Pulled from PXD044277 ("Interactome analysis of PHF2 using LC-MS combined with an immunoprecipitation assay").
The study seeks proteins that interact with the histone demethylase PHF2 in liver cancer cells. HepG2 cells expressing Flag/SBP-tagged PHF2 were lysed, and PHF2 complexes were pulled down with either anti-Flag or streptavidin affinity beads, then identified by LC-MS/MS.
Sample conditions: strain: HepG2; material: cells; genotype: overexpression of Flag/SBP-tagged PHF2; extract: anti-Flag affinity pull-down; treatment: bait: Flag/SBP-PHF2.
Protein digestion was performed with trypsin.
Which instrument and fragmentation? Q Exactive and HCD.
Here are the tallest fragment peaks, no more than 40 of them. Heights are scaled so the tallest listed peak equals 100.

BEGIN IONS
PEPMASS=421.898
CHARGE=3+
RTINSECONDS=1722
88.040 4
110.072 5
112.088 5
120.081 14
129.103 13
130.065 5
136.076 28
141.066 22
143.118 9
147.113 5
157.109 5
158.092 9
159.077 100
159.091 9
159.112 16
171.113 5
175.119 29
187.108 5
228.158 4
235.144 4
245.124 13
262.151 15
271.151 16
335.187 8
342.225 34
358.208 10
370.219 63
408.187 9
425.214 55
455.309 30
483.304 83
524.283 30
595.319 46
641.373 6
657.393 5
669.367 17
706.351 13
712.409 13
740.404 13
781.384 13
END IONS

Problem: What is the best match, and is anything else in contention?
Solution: {"RNVIE(cam)AVYSR": "highly likely, 90%"}

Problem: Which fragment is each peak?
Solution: b4+ (483.304), b3+ (370.219), y3+ (425.214), y5+ (595.319), a3+ (342.225), y4+ (524.283), a4+ (455.309), y1+ (175.119), imm Y (136.076), b5+ (669.367), b2+ (271.151), y2+ (262.151), b6+ (740.404), y2-NH3+ (245.124), a6+ (712.409), y6+ (781.384), y1-NH3+ (158.092), internal AV-CO (143.118), y3-NH3+ (408.187), b5++ (335.187), a5+ (641.373), imm R-NH3 (112.088), y1-H2O+ (157.109), internal AV (171.113)

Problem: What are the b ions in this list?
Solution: b2, b3, b4, b5 and b6.

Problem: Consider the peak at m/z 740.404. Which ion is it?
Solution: The ion b6+ gives the peak at m/z 740.404; it corresponds to the first 6 residues (RNVIEA), charge 1+.